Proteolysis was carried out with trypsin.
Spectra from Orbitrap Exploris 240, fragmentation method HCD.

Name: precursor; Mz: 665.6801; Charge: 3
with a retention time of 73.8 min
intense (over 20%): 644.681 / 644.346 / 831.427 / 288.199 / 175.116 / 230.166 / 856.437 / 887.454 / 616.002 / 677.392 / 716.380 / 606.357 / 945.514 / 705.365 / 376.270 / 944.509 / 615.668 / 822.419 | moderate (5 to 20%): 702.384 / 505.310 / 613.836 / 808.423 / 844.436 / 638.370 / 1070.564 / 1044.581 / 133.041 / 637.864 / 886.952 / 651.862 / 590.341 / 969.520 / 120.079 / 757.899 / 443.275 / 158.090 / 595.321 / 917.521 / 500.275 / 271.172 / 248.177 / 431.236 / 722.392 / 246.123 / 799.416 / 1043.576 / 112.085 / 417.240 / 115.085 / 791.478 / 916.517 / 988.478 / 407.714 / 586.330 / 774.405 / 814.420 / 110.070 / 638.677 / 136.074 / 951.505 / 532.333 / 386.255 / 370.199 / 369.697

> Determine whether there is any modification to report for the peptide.
Yes. Modification entry: a TMT 6/10/11-plex tag on the N-terminus and oxidation on M13.

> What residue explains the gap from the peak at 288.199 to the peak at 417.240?
The peaks are 129.041 apart, matching glutamate (E) with residue mass 129.043.

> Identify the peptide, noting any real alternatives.
1. [TMT6plex]-GVGFDRTLGGLEM[Oxidation]ELR [almost certain, 99%]

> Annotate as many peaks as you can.
175.116 y(1) +R; 288.199 y(2) +L; 417.240 y(3) +E; 386.255 b(2) +[TMT6plex]-GV; 443.275 b(3) +G; 590.341 b(4) +F; 705.365 b(5) +D; 431.236 b(6)++ +R; 595.321 b(10)++; 651.862 b(11)++ +L; 716.380 b(12)++ +E; 158.090 y(1)-NH3; 271.172 y(2)-NH3; 500.275 y(4)-CH4SO; 799.416 y(7)-CH4SO; 856.437 y(8)-CH4SO; 969.520 y(9)-CH4SO; 1070.564 y(10)-CH4SO; 844.436 b(6)-NH3; 944.509 b(7)-H2O; 644.346 prec-CH4SO+++; 112.085 immonium R-NH3; 120.079 immonium F; 230.166 intact tag; 644.681 prec-CH4SO+++ isotope; 945.514 b(7)-H2O isotope
Looks chimeric with: [TMT6plex]-IGEGSTGIVC[Carbamidomethyl]IATEK[TMT6plex] (3+), giving 376.270 y(1); 505.310 y(2); 586.330 b(4); 606.357 y(3); 677.392 y(4); 774.405 b(6); 831.427 b(7); 1043.576 b(9)